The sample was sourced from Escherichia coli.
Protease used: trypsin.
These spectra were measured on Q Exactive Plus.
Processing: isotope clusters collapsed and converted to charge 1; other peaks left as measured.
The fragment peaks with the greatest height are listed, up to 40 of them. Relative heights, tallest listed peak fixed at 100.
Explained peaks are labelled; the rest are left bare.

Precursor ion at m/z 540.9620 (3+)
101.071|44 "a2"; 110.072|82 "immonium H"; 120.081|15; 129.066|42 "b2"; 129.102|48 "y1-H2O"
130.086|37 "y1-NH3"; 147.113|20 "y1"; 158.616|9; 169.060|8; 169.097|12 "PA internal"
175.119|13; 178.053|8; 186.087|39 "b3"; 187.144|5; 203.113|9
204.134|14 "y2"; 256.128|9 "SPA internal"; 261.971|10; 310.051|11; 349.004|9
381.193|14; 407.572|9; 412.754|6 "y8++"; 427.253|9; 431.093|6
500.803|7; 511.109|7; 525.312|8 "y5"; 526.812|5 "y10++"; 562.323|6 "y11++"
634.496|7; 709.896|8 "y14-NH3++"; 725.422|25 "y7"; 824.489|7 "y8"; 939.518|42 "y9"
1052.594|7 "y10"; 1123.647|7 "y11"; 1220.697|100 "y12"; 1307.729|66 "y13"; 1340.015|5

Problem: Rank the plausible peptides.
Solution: GAGQSPALDVTVHAIGK, 99%

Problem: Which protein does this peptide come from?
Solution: Glutamate--tRNA ligase (gltX, Q8XBN2), residues 434 to 450.

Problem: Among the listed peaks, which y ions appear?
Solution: y1, y2, y5, y7, y8, y9, y10, y11, y12 and y13.